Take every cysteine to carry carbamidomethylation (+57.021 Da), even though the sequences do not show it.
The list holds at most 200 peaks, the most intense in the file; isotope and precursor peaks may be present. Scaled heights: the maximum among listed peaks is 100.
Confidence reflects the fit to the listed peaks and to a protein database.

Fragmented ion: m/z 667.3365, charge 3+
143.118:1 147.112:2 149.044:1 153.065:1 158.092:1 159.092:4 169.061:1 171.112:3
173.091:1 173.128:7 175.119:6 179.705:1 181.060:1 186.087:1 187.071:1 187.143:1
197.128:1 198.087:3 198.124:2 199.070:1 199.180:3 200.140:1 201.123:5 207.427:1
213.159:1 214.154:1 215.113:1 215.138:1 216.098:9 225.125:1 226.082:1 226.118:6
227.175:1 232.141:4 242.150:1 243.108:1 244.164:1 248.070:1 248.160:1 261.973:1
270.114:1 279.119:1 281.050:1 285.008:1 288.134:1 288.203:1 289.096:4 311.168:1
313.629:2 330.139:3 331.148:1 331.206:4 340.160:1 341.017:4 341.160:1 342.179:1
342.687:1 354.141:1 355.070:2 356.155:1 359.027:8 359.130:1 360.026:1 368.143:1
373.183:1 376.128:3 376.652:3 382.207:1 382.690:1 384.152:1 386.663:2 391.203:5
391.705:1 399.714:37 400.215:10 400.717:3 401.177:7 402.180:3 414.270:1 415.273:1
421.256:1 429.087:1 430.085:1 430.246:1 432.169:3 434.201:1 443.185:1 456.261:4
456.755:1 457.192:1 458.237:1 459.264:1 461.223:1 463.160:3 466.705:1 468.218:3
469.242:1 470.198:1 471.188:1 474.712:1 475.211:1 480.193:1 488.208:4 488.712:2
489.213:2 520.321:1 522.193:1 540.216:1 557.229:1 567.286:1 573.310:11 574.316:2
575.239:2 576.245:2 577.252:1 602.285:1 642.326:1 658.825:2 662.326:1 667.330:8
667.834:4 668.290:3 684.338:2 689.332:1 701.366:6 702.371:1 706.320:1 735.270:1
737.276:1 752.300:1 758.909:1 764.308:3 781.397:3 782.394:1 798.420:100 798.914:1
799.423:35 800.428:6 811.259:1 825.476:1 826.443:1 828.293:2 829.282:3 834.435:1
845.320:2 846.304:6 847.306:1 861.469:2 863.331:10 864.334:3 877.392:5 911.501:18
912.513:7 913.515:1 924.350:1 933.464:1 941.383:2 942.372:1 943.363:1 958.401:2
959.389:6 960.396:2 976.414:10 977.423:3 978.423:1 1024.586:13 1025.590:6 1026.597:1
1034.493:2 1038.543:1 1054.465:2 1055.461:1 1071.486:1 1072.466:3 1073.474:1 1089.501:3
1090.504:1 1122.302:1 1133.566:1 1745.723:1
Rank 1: TNNASSCQIIIPQNQVGR (99%)
Elemental formula: C81H138N28O29S
Calculated mass: 1998.9905 Da
Error: -1.4 ppm
Explained intensity: 72%
Backbone bonds with an ion: 16 of 17
Order taken from the database: T1-N2
Peaks accounted for:
y1 175.119
y2 232.141
y3 331.206
y4 459.264
y5 573.310
y6 701.366
y7 798.420
y7++ 399.714
y8 911.501
y8++ 456.261
y9 1024.586
b2 216.098
b3 330.139
b4 401.177
b5 488.208
b6 575.239
b7 735.270
b8 863.331
b9 976.414
b10 1089.501
y1-NH3 158.092
y2-NH3 215.113
y6-NH3 684.338
y7-NH3 781.397
y7-NH3++ 391.203
b2-H2O 198.087
b2-NH3 199.070
b4-NH3 384.152
b5-H2O 470.198
b5-NH3 471.188
b6-H2O 557.229
b8-H2O 845.320
b8-NH3 846.304
b9-H2O 958.401
b9-NH3 959.389
b10-H2O 1071.486
b10-NH3 1072.466
a4 373.183
internal-NA 186.087
internal-PQ-CO 198.124
internal-II-CO 199.180
internal-QI-CO 214.154
internal-PQ 226.118
internal-II 227.175
internal-QI 242.150
internal-QN 243.108
internal-SC 248.070
internal-CQ 289.096
internal-PQN 340.160
internal-NQV 342.179
internal-SCQ 376.128
internal-CQI 402.180
internal-SSCQ 463.160
internal-PQNQ 468.218
internal-SCQI 489.213
internal-PQNQV 567.286
y7-NH3++ 13C 391.705
y7++ 13C 400.215
y7++ 13C2 400.717
y5 13C 574.316
y6 13C 702.371
y7-NH3 13C 782.394
y7 13C 799.423
y7 13C2 800.428
b8-NH3 13C 847.306
b8 13C 864.334
b9-NH3 13C 960.396
b9 13C 977.423
b9 13C2 978.423
y9 13C 1025.590
y9 13C2 1026.597
b10-NH3 13C 1073.474
b10 13C 1090.504

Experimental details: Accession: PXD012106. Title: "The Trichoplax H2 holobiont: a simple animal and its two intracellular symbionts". Species sampled: Trichoplax sp. H2. Conditions of this sample: material: whole animals. The enzyme used for digestion was trypsin. Acquisition: HCD on Q Exactive.